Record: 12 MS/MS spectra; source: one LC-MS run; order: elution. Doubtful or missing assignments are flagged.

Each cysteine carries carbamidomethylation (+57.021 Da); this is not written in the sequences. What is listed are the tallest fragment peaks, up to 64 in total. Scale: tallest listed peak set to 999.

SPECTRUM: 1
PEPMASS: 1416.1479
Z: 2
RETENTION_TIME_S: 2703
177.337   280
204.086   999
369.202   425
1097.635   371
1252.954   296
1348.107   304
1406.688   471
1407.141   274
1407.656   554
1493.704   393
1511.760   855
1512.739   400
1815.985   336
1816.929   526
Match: HCAYEHDIQALSPQVQQVQDDGHR, probability 60%; else something else, probability 40%
Peak identities: 369.20 y3, 1406.69 y12, 1407.14 prec-H2O 2+, 1407.66 prec-NH3 2+, 1493.70 y13

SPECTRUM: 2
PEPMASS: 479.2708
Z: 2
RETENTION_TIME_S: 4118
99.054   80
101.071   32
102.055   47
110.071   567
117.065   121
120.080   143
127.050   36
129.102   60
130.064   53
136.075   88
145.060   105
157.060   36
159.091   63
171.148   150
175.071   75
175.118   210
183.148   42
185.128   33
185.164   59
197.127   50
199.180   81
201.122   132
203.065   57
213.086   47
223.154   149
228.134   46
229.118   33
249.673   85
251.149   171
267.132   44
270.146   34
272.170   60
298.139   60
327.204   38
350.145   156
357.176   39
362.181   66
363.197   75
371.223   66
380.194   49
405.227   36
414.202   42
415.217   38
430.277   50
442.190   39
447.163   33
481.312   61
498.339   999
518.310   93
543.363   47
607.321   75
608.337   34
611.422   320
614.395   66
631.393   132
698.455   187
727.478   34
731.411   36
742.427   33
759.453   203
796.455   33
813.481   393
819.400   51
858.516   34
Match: AVGEEALLR, probability 55%; else something else, probability 45%
Peak identities: 102.06 imm. E, 175.12 y1, 228.13 b3, 357.18 b4
Looks chimeric with: VVQIIMVR [z=2] - 327.20 b3, 405.23 y3, 518.31 y4, 631.39 y5, 759.45 y6

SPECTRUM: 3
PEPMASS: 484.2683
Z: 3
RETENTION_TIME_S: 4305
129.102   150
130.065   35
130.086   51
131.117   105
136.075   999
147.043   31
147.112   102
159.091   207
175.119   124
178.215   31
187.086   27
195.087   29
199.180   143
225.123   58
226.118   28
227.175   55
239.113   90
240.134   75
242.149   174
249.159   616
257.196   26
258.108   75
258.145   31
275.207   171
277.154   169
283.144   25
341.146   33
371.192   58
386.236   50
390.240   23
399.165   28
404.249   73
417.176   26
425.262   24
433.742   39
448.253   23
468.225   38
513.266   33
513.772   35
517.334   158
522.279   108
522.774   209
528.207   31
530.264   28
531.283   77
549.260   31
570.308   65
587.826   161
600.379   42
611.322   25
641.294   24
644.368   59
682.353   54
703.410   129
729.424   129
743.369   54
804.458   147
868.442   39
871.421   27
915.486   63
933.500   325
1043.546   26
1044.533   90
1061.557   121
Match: YLLQETWLEKK, probability 99%
Peak identities: 129.10 y1-H2O, 130.09 y1-NH3, 136.08 imm. Y, 147.11 y1, 159.09 imm. W, 199.18 internal LL-CO, 227.18 internal LL, 240.13 internal EK-H2O, 242.15 internal LQ, 249.16 a2, 257.20 y2-H2O, 258.11 internal QE, 258.15 internal EK, 275.21 y2, 277.15 b2, 371.19 internal LQE, 386.24 y3-H2O, 390.24 b3, 399.17 internal ETW-H2O, 404.25 y3, 417.18 internal ETW, 517.33 y4, 522.28 y8-H2O 2+, 522.77 y8-NH3 2+, 531.28 y8 2+, 587.83 y9 2+, 644.37 y10 2+, 703.41 y5, 804.46 y6, 915.49 y7-H2O, 933.50 y7, 1043.55 y8-H2O, 1044.53 y8-NH3, 1061.56 y8

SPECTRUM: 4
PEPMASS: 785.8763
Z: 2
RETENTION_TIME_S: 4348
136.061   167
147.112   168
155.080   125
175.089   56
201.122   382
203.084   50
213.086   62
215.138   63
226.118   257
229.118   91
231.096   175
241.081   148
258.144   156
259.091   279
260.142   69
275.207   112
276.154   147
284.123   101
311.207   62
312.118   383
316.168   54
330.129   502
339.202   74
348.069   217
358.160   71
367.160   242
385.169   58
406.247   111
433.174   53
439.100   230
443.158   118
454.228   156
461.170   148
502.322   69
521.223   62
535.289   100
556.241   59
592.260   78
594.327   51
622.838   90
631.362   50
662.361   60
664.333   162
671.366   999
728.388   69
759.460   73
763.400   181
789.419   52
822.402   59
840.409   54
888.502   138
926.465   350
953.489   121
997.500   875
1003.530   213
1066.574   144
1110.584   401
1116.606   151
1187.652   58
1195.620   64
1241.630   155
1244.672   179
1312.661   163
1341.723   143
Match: EEAMIAYVEEMKK, probability 99%
Peak identities: 147.11 y1, 175.09 internal AM-CO, 203.08 internal AM, 231.10 a2, 241.08 b2-H2O, 259.09 b2, 260.14 internal MK, 275.21 y2, 312.12 b3-H2O, 316.17 internal AMI, 330.13 b3, 358.16 internal VEE, 406.25 y3, 433.17 a4, 443.16 b4-H2O, 461.17 b4, 521.22 internal YVEE, 535.29 y4, 556.24 b5-H2O, 664.33 y5, 763.40 y6, 926.47 y7, 997.50 y8, 1110.58 y9, 1241.63 y10, 1312.66 y11
Looks chimeric with: DLPGALDEKELIEK [z=2] - 229.12 b2, 276.15 y2, 454.23 b5, 502.32 y4, 631.36 y5, 759.46 y6, 888.50 y7, 1003.53 y8, 1116.61 y9, 1187.65 y10, 1244.67 y11, 1341.72 y12

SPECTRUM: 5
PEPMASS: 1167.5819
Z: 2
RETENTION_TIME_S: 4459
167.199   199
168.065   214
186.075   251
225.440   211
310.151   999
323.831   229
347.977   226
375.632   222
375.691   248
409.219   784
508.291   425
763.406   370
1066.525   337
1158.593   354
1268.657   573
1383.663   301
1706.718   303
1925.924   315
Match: ATHVVQSEVDKYVDDIMKEK, probability 90%
Peak identities: 310.15 b3, 409.22 b4, 508.29 b5, 763.41 y6, 1066.53 b10, 1158.59 prec-H2O 2+, 1268.66 y10, 1383.66 y11, 1925.92 y16

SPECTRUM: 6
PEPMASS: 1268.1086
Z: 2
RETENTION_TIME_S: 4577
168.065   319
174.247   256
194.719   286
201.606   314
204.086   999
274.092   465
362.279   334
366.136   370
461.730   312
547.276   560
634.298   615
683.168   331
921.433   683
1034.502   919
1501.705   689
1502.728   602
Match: MPEANQLHLPNLNSQVDSPSSEK, probability 60%; else something else, probability 40%
Peak identities: 547.28 y5, 634.30 y6, 921.43 b8, 1034.50 b9, 1501.71 y14

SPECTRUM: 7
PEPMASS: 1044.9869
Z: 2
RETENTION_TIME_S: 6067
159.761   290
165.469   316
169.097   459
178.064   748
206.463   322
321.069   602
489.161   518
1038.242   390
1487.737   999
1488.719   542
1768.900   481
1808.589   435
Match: CCPAIGTLYNTNTLESFK, probability 60%; else something else, probability 40%
Peak identities: 169.10 internal PA, 321.07 b2, 489.16 b4, 1487.74 y13, 1768.90 y16

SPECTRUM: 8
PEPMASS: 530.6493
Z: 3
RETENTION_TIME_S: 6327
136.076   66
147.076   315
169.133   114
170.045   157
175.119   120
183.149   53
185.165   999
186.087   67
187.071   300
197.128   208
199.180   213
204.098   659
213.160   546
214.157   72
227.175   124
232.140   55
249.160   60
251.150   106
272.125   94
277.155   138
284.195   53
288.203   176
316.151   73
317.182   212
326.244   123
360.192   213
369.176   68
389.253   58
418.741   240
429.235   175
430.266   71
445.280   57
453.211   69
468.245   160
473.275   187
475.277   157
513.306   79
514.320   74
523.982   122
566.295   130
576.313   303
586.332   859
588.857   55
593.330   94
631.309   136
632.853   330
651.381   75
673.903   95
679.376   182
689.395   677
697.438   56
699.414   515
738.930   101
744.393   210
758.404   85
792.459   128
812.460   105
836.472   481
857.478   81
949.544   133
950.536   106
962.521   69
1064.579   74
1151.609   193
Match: IVLLSDIHLGPTVGR, probability 99%
Peak identities: 175.12 y1, 185.17 a2, 199.18 internal LL-CO, 213.16 b2, 227.18 internal LL, 232.14 y2, 251.15 internal IH, 316.15 internal LSD, 326.24 b3, 418.74 y8 2+, 429.24 internal LLSD, 453.21 internal SDIH, 475.28 y9 2+, 576.31 y11 2+, 586.33 y6, 632.85 y12 2+, 689.40 y13 2+, 699.41 y7, 738.93 y14 2+, 836.47 y8, 1064.58 y10, 1151.61 y11

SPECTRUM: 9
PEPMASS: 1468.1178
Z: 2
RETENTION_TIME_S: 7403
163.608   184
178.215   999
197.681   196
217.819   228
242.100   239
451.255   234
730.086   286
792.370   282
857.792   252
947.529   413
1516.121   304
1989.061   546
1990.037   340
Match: VPDITECKEEDIMCMYEAEMQWK, probability 60%; else something else, probability 40%
Peak identities: 792.37 y6

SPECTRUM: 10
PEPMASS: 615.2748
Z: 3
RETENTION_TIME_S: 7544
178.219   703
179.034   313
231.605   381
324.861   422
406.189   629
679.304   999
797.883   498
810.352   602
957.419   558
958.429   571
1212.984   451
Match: ESQNVESIFMCLACR, probability 90%
Peak identities: 406.19 y3, 679.30 y5, 810.35 y6, 957.42 y7, 958.43 y7 isotope

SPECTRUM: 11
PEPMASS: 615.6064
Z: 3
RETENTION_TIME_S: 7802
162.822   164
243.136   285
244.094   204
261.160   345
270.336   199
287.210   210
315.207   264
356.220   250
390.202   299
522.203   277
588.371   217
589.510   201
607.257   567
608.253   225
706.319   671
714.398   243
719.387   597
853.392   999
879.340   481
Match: FMQDPMEIFVDDETK, probability 90%
Peak identities: 243.14 internal EI, 244.09 internal QD, 261.16 internal IF, 390.20 internal EIF, 522.20 b4, 607.26 y5, 706.32 y6, 853.39 y7, 879.34 b7

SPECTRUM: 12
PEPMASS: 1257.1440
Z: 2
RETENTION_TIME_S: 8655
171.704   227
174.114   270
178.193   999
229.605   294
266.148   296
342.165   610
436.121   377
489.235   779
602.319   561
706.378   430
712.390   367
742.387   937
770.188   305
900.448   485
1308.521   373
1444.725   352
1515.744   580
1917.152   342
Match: [Acetyl]-ALDFLAGCAGGVAGVLVGHPFDTVK, probability 60%; else something else, probability 40%
Peak identities: 342.17 b3, 489.24 b4, 602.32 b5, 706.38 y6

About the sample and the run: Sample: Homo sapiens. Protease for the digest: trypsin. Instrument of acquisition: Orbitrap Fusion Lumos.